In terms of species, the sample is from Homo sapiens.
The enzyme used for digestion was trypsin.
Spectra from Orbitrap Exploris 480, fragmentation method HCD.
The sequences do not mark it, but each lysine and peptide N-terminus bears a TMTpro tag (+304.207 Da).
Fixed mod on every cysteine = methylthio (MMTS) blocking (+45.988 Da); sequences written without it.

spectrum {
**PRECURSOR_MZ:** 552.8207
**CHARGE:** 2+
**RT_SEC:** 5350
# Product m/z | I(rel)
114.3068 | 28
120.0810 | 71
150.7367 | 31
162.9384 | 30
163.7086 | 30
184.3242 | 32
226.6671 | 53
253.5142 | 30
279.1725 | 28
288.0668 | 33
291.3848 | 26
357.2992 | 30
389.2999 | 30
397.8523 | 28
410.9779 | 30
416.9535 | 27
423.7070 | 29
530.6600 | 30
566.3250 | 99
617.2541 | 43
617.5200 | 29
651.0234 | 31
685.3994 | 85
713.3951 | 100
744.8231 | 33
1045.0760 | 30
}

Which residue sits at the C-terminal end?
F = phenylalanine.

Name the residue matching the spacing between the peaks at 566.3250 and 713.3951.
With a residue mass of 147.0684, phenylalanine (F) matches the gap of 147.0701.

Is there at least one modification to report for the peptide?
The answer is no.

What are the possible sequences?
1. GFGFILF (0.90)

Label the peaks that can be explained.
120.0810 imm. F; 279.1725 y2; 566.3250 b3; 685.3994 a4; 713.3951 b4

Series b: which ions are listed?
b3 and b4.